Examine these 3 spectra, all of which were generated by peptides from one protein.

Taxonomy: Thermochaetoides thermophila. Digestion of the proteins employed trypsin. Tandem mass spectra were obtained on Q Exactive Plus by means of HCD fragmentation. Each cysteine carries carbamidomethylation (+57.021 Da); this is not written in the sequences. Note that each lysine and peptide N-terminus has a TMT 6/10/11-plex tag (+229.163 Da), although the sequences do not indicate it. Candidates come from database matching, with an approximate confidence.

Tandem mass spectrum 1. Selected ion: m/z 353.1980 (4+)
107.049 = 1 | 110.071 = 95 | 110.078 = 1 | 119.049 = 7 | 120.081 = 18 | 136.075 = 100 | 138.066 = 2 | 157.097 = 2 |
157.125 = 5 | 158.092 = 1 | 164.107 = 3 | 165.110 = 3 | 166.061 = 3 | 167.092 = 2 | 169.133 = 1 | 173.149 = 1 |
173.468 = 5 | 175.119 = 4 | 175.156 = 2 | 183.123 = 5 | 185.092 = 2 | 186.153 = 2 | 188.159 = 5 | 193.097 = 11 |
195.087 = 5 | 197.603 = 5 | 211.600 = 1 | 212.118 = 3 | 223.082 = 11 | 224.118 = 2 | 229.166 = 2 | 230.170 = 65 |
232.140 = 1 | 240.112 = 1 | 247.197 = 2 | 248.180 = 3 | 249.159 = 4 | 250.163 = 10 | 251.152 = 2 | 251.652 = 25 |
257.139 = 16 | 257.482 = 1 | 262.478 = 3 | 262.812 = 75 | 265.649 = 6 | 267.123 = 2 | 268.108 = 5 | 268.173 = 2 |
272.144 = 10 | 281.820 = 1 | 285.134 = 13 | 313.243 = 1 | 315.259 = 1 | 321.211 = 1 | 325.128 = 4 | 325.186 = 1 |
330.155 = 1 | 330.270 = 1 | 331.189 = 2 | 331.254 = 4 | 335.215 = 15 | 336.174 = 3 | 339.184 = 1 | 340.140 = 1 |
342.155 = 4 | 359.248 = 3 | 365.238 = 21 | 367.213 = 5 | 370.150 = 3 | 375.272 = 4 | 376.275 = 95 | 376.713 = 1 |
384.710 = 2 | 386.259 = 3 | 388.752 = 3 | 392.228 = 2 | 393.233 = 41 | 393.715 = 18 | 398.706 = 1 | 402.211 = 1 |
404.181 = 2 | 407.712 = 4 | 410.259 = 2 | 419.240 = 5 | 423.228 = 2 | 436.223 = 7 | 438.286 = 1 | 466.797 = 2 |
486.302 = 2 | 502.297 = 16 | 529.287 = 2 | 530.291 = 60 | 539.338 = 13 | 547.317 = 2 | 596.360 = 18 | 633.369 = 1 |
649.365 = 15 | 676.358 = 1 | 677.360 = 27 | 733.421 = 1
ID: YHFHGYK
Probability: 99%
Fragment annotation: [(110.07, "H immonium"), (120.08, "F immonium"), (136.08, "Y immonium"), (167.09, "int HG-CO"), (195.09, "int HG"), (230.17, "cleaved tag"), (257.14, "int HF-CO"), (265.65, "b2++"), (272.14, "b4+++"), (285.13, "int HF"), (339.18, "b3++"), (342.16, "int FHG"), (359.25, "y1-NH3"), (365.24, "a1"), (367.21, "y4++"), (376.28, "y1"), (393.23, "b1"), (398.71, "b4-H2O++"), (407.71, "b4++"), (436.22, "b5++"), (502.30, "a2"), (530.29, "b2"), (539.34, "y2"), (596.36, "y3"), (649.37, "a3"), (677.36, "b3"), (733.42, "y4")]

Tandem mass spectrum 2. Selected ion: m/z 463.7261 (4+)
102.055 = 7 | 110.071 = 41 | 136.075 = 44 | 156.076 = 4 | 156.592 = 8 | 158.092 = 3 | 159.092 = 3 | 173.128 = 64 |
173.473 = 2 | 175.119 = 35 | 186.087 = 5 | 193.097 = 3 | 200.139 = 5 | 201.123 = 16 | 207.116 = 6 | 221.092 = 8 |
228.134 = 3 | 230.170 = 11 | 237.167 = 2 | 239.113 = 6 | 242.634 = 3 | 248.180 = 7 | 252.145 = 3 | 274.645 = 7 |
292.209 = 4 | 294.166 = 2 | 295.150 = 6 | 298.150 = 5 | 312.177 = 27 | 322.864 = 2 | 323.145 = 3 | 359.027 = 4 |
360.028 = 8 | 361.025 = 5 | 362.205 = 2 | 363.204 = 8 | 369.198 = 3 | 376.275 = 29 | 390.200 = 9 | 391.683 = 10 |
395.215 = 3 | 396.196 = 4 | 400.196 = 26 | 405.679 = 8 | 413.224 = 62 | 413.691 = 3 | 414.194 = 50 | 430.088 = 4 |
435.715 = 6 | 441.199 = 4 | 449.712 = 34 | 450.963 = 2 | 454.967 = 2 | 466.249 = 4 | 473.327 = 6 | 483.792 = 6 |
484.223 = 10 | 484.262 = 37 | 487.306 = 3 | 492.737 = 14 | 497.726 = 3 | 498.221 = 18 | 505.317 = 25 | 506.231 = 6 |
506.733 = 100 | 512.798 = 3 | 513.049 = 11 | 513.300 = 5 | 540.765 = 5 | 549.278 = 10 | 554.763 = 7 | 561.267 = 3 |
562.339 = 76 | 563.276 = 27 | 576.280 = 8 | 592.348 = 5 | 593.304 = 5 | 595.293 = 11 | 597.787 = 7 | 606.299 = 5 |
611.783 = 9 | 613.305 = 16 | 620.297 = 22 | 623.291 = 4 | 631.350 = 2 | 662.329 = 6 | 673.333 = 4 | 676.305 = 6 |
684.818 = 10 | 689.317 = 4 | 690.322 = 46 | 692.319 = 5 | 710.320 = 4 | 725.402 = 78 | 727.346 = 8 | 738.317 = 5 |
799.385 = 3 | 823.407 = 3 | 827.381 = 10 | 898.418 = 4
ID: CWNHANLNEATHR
Probability: 99%
Fragment annotation: [(102.06, "E immonium"), (110.07, "H immonium"), (156.59, "y2++"), (158.09, "y1-NH3"), (159.09, "W immonium"), (175.12, "y1"), (186.09, "int AN"), (200.14, "int NL-CO"), (207.12, "y3++"), (228.13, "int NL"), (230.17, "cleaved tag"), (239.11, "int TH"), (242.63, "y4++"), (294.17, "y2-H2O"), (295.15, "y2-NH3"), (298.15, "y5-H2O++"), (312.18, "y2"), (323.15, "int NHA"), (362.21, "a1"), (390.20, "b1"), (395.22, "y3-H2O"), (396.20, "y3-NH3"), (405.68, "b4-NH3++"), (413.22, "y3"), (414.19, "b4++"), (441.20, "b5-NH3++"), (449.71, "b5++"), (466.25, "y4-H2O"), (484.26, "y4"), (497.73, "b6-H2O++"), (498.22, "b6-NH3++"), (506.73, "b6++"), (554.76, "b7-NH3++"), (563.28, "b7++"), (576.28, "b2"), (595.29, "y5-H2O"), (611.78, "b8-NH3++"), (613.31, "y5"), (620.30, "b8++"), (662.33, "a3"), (676.31, "b9-NH3++"), (684.82, "b9++"), (690.32, "b3"), (710.32, "y6-NH3"), (727.35, "y6"), (799.39, "a4"), (823.41, "y7-NH3"), (827.38, "b4"), (898.42, "b5")]

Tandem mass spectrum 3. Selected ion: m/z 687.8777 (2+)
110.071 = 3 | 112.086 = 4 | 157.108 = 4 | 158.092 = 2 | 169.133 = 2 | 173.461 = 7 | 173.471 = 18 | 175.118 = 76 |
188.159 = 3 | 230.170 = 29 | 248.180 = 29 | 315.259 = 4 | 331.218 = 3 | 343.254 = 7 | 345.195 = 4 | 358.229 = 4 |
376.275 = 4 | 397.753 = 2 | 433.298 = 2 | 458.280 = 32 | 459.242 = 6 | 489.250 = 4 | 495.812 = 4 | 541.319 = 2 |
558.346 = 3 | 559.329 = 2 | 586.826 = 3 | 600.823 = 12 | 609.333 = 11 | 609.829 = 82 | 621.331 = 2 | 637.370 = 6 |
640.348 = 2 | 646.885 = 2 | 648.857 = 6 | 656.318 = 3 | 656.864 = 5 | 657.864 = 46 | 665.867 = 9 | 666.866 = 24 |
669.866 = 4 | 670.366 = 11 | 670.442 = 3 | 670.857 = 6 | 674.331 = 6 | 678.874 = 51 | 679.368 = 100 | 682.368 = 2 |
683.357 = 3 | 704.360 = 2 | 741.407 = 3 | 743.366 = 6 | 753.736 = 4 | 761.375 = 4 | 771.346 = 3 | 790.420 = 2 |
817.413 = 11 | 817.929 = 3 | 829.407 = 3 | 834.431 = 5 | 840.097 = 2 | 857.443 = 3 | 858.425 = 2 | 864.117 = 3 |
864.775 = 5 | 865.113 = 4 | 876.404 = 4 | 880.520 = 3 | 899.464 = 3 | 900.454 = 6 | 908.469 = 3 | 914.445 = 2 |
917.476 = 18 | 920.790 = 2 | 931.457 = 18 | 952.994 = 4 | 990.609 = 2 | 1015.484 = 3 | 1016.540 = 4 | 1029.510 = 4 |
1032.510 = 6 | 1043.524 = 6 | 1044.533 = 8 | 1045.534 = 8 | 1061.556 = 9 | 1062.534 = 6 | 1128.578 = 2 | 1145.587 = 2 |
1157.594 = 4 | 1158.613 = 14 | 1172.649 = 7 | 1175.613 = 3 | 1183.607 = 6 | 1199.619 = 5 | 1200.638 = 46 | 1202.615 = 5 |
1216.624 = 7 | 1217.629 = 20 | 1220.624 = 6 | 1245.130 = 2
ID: LDTEENIRR
Probability: 99%
Fragment annotation: [(112.09, "R-NH3 immonium"), (157.11, "y1-H2O"), (158.09, "y1-NH3"), (175.12, "y1"), (230.17, "cleaved tag"), (315.26, "a1"), (331.22, "y2"), (343.25, "b1"), (458.28, "b2"), (459.24, "y7++"), (541.32, "b3-H2O"), (558.35, "y4"), (559.33, "b3"), (600.82, "b8++"), (670.37, "b4-H2O"), (678.87, "precursor-H2O++"), (679.37, "precursor-NH3++"), (817.41, "b5"), (899.46, "y7-H2O"), (900.45, "y7-NH3"), (917.48, "y7"), (931.46, "b6"), (1015.48, "y8-NH3"), (1016.54, "a7"), (1032.51, "y8"), (1044.53, "b7"), (1045.53, "b7 iso1"), (1172.65, "a8"), (1183.61, "b8-NH3"), (1200.64, "b8")]

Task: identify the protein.
Cholesterol oxidase (CTHT_0027980, G0S7F7, Chaetomium thermophilum).

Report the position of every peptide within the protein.
YHFHGYK (856-862), CWNHANLNEATHR (1209-1221), LDTEENIRR (1258-1266).

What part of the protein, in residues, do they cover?
29 of 1364 residues, which is 2%.